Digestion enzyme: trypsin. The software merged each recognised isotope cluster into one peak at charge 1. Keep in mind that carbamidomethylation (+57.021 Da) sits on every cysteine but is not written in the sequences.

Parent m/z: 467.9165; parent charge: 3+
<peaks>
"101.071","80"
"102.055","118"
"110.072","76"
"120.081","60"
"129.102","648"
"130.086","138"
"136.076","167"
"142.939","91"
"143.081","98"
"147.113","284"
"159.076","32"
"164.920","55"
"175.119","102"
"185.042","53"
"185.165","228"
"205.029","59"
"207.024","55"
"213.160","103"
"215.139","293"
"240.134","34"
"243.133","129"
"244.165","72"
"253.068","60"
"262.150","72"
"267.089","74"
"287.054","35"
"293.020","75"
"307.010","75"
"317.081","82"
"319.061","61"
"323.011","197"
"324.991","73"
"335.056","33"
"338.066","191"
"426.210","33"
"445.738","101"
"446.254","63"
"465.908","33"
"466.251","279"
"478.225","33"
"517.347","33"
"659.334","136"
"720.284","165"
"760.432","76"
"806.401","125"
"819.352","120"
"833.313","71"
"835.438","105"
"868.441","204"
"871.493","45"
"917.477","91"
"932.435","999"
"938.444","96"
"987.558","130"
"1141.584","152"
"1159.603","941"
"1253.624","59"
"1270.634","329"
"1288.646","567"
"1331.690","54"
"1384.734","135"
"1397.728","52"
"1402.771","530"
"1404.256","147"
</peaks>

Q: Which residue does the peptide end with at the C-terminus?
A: It is lysine (K).

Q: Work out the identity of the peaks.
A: 147.113 y1 | 517.347 y4 | 760.432 y6 | 987.558 y8 | 1159.603 y10 | 1288.646 y11 | 243.133 b2 | 129.102 y1-H2O | 130.086 y1-NH3 | 1141.584 y10-H2O | 1270.634 y11-H2O | 215.139 a2 | 101.071 Q immonium | 102.055 E immonium

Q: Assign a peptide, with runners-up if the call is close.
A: LEGDNIQDKNKK
Confidence: 0.99
Also possible: -

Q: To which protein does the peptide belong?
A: Staphylococcal nuclease domain-containing protein 1 (Snd1, Q78PY7, Mus musculus), residues 378 to 389.

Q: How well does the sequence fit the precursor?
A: We calculate m/z 467.9159, so the error is +1.2 ppm.

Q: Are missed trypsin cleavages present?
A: It contains 2, located after K9 and K11.